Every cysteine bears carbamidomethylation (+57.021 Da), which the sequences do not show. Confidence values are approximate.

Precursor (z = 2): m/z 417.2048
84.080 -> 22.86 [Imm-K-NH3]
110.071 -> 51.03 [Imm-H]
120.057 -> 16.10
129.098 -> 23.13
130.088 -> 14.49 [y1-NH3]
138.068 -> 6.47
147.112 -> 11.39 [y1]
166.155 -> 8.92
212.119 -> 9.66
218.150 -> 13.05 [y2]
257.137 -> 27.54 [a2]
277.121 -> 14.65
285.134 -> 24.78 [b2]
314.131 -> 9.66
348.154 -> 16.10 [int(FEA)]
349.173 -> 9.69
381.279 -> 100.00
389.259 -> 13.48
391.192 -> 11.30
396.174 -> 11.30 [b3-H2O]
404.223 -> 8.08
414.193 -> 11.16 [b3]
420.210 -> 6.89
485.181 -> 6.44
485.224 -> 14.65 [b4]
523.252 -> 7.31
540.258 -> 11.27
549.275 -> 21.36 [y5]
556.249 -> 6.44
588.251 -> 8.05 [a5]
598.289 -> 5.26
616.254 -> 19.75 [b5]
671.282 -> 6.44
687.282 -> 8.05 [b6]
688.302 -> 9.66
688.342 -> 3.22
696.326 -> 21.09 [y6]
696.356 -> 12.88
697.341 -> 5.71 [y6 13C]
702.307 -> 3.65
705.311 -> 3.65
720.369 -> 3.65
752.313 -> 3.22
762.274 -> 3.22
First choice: HFEAMAK [99%]
Modifications: none; Calculated monoisotopic mass: 832.3902 Da; Error: +5.9 ppm; Backbone bonds with an ion: 6 of 6

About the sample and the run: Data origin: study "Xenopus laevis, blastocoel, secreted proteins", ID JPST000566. Sample organism: Xenopus laevis. Digest: trypsin.